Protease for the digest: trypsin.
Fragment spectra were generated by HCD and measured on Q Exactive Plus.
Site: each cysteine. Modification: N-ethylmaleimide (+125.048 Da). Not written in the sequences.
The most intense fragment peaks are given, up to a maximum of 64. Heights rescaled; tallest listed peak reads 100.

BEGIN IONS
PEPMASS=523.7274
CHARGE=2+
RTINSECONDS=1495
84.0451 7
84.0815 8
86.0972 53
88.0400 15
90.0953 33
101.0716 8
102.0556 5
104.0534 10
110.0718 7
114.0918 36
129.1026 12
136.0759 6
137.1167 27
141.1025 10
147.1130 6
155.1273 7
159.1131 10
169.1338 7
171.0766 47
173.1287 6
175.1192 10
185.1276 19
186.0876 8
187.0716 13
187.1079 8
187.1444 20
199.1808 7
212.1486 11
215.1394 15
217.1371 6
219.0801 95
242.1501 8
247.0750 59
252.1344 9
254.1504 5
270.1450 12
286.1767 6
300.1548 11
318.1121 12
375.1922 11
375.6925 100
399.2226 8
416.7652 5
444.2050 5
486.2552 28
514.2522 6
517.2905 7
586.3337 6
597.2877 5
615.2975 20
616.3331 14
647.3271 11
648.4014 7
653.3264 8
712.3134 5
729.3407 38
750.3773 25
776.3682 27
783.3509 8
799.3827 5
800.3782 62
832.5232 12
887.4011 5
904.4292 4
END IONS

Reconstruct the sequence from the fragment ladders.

Given a precursor m/z of 523.7274 and a charge of 2+, the neutral mass equals 1045.440 Da.

Reading from the C-terminal end, the y series starts at water plus a proton (19.018):
y1 185.1276: +166.1098 = R(+10.01)
y2 300.1548: +115.0272 = D
y3 399.2226: +99.0678 = V
y4 486.2552: +87.0326 = S
y5 615.2975: +129.0423 = E
y6 729.3407: +114.0432 = N
y7 800.3782: +71.0375 = A
Last y -> MH+ (whole peptide): 246.07 = possibly D + M (order not shown)

The b series goes from the N-terminus, and its starting value is a proton (1.007):
b2 247.0750: +246.0677 = possibly D + M (order not shown)
b3 318.1121: +71.0371 = A

What the steps support is [246.0677]ANESVDR(+10); they leave the rest open.

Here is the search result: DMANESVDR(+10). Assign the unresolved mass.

- DM: calculated 246.067, observed 246.0677
The peptide's calculated mass is 1045.437 Da.

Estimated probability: 0.99
What each peak is:
84.0451  imm. E-H2O
88.0400  a1
102.0556  imm. E
104.0534  imm. M
185.1276  y1
219.0801  a2
247.0750  b2
300.1548  y2
318.1121  b3
399.2226  y3
486.2552  y4
597.2877  y5-H2O
615.2975  y5
712.3134  y6-NH3
729.3407  y6
783.3509  y7-NH3
800.3782  y7